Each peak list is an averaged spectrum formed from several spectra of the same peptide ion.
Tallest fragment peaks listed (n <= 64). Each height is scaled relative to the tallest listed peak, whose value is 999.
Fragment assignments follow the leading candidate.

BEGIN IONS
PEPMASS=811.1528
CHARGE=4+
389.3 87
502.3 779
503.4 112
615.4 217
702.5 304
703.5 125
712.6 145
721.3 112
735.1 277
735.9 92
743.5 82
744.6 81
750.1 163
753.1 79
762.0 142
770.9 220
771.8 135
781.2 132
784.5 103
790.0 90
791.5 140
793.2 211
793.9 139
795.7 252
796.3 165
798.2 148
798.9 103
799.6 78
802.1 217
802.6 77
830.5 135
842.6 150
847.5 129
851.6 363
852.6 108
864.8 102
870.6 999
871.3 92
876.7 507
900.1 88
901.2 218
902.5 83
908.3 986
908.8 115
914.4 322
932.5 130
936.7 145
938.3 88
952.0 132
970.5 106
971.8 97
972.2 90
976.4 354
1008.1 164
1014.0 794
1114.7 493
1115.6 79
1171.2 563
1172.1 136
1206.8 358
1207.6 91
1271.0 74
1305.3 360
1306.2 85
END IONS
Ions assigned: 1014.0: y28 3+, 502.3: y5, 1171.2: b21 2+, 876.7: b24 3+, 1114.7: b20 2+, 851.6: y16 2+, 1305.3: b24-H2O 2+, 1206.8: b22 2+, 976.4: y27 3+, 914.4: b25 3+, 702.5: y7, 770.9: b14 2+, 901.2: y17 2+, 615.4: y6, 802.1: y15 2+, 936.7: y18 2+, 830.5: y8, 952.0: b26 3+, 781.2: b21 3+, 703.5: y7 isotope, 503.4: y5 isotope, 721.3: b13 2+, 972.2: y19 2+, 938.3: y26 3+, 900.1: y25 3+, 389.3: y4, 743.5: b20 3+, 1271.0: b23 2+
Proposed peptide: TTINDEM(+15.99)LHDLAAVVDDDKDIAQSIINAGK
Posterior probability: 99%
Modified residues: oxidation on M7; Molecular formula: C136H225N37O52S; Theoretical neutral mass: 3240.5820 Da; Taxon: Schizosaccharomyces pombe; Residues whose order the peaks leave open: E6-L11, D16-D20, N27-K30

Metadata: Organism: Schizosaccharomyces pombe. The spectra were recorded with CID fragmentation. Fragments were measured at unit resolution, so match them within 0.5 m/z.